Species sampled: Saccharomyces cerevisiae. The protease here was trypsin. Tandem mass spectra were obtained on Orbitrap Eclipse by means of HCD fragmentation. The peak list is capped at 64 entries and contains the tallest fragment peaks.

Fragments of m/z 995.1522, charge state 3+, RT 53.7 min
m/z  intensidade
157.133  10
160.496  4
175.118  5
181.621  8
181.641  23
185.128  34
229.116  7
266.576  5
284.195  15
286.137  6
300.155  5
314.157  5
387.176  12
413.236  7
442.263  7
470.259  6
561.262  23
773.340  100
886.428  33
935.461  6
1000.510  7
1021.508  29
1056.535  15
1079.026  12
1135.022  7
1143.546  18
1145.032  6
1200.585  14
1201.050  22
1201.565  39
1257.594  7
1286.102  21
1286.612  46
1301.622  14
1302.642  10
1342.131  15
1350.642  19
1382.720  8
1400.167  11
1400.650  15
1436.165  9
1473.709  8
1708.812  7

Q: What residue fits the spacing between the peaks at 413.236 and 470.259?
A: Gap of 57.023 observed, consistent with residue mass 57.021 for glycine (G).

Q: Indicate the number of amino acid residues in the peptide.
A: The peptide is 28 residues long.

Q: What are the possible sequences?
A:
1. IAVEGLDEN[+0.9840]GRLIEGDTGSGIIPDEQER, 98%

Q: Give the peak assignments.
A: 175.118: y1 +R | 561.262: y4 +EQE | 773.340: y6 +PD | 387.176: y6^2+ | 886.428: y7 +I | 1056.535: y9 +GI | 1143.546: y10 +S | 1200.585: y11 +G | 1301.622: y12 +T | 1473.709: y14 +GD | 1021.508: y19^2+ | 1079.026: y20^2+ +N[+0.9840] | 1201.050: y22^2+ +DE | 1257.594: y23^2+ +L | 1286.102: y24^2+ +G | 1350.642: y25^2+ +E | 1400.167: y26^2+ +V | 185.128: b2 +IA | 284.195: b3 +V | 413.236: b4 +E | 470.259: b5 +G | 1135.022: y21-NH3^2+ | 1342.131: y25-NH3^2+ | 157.133: a2 | 442.263: a5 | 229.116: internal VE | 286.137: internal VEG | 300.155: internal AVE | 1286.612: y24^2+ iso1

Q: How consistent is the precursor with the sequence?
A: The calculated m/z comes out at 995.1545, for an error of -2.4 ppm.

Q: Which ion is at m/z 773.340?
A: Ion y6 is the peak at m/z 773.340: the last 6 residues (PDEQER), charge 1+.

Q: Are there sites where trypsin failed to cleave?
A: Total missed: 1 (after R11).

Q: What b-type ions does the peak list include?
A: b2, b3, b4 and b5.